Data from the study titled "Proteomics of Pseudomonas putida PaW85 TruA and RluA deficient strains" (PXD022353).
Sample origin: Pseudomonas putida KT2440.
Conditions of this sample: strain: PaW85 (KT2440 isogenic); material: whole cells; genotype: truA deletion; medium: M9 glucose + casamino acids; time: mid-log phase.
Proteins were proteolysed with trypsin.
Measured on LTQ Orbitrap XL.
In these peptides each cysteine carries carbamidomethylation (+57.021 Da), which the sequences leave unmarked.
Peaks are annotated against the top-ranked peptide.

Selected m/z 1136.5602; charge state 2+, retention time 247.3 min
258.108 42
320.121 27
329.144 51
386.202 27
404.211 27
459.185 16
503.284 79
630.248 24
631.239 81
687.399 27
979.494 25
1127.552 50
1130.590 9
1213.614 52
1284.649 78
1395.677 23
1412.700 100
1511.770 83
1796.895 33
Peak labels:
- y3, 404.211
- y4, 503.284
- y6, 687.399
- y8, 979.494
- y10, 1213.614
- y11, 1284.649
- y12, 1412.700
- y13, 1511.770
- y16, 1796.895
- b2, 258.108
- b3, 329.144
- y3-H2O, 386.202
- y12-NH3, 1395.677
- b4-NH3, 459.185
- b6-H2O, 630.248
- b6-NH3, 631.239
- precursor-H2O++, 1127.552
- internal FGD, 320.121
Sequences that fit:
1) QEAFGDLVQASFYEAIVEQK (confident, 99%)
Mods: none; Mass error: -0.0 ppm; Explained intensity: 99%; Residues whose order the peaks leave open: Q1-E2, G5-L7, S11-F12, Y13-E14, A15-I16, E18-K20